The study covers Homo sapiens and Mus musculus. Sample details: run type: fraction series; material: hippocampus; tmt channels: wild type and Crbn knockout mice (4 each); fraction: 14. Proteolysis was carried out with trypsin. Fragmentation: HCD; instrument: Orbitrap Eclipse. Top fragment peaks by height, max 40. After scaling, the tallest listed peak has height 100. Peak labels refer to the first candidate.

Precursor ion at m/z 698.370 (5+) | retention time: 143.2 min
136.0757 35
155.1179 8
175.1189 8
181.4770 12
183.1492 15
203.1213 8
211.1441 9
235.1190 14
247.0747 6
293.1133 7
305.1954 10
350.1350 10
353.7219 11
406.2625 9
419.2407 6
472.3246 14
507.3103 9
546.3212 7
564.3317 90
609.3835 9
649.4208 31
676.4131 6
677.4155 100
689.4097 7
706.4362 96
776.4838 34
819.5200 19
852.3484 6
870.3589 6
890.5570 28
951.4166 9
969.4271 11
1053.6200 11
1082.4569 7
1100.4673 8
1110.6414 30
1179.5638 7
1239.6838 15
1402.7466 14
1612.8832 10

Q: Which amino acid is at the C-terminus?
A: Arginine, symbol R.

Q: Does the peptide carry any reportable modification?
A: Yes, record a TMTpro tag on the N-terminus.

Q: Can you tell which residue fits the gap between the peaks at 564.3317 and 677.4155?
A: They sit 113.0838 apart, and that matches leucine or isoleucine (L/I) (residue mass 113.0841).

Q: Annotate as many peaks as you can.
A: 175.1189 -> y1 +R, 472.3246 -> y4 +AIL, 609.3835 -> y5 +H, 305.1954 -> y5^2, 706.4362 -> y6 +P, 353.7219 -> y6^2, 819.5200 -> y7 +L, 890.5570 -> y8 +A, 1053.6200 -> y9 +Y, 1110.6414 -> y10 +G, 1239.6838 -> y11 +E, 1402.7466 -> y12 +Y, 1612.8832 -> y14 +PI, 406.2625 -> b1 +(tmtpro)-T, 507.3103 -> b2 +T, 564.3317 -> b3 +G, 677.4155 -> b4 +I, 776.4838 -> b5 +V, 689.4097 -> y6-NH3, 546.3212 -> b3-H2O, 649.4208 -> a4, 183.1492 -> int(PI-CO), 211.1441 -> int(PI), 235.1190 -> int(PH), 247.0747 -> int(MD), 293.1133 -> int(YE), 350.1350 -> int(YEG), 419.2407 -> int(ALPH), 136.0757 -> imm Y

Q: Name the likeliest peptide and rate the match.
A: (tmtpro)-TTGIVMDSGDGVTHTVPIYEGYALPHAILR
Conf.: 99%
Also possible: none

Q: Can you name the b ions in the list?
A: b1, b2, b3, b4 and b5.

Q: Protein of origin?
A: Actin, cytoplasmic 2 (ACTG1, P63261, Homo sapiens), residues 148 to 177 (shared; other genes: 4).

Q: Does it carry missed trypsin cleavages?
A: None.